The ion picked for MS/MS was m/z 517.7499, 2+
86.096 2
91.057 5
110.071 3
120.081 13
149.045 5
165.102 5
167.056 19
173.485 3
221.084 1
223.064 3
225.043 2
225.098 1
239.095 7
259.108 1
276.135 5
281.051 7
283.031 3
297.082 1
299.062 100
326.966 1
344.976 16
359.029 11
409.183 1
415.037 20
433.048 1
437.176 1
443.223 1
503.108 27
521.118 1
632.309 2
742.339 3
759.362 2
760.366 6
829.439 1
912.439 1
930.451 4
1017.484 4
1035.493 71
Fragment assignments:
y4	443.22
y7	759.36
b2	276.14
y7-NH3	742.34
b2-NH3	259.11
b8-NH3	912.44
Imm-L/I	86.10
Imm-H	110.07
Imm-F	120.08
Plausible peptides:
1) FQQTSHLSS (confidence 90%)
Share of listed intensity explained: 9% | Bonds covered: 2 of 8 | From protein: Disintegrin and metalloproteinase domain-containing protein 9 (ADAM9, Q13443) | Protein positions: 34-42 | Protein's organism: Homo sapiens | Observed mass: 1033.485 Da | Residues whose order the peaks leave open: F1-Q2, Q3-S5, H6-S9

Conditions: Sample species: Homo sapiens. Keep in mind that nobody digested this sample with a protease before measuring it. Instrument | Orbitrap Fusion.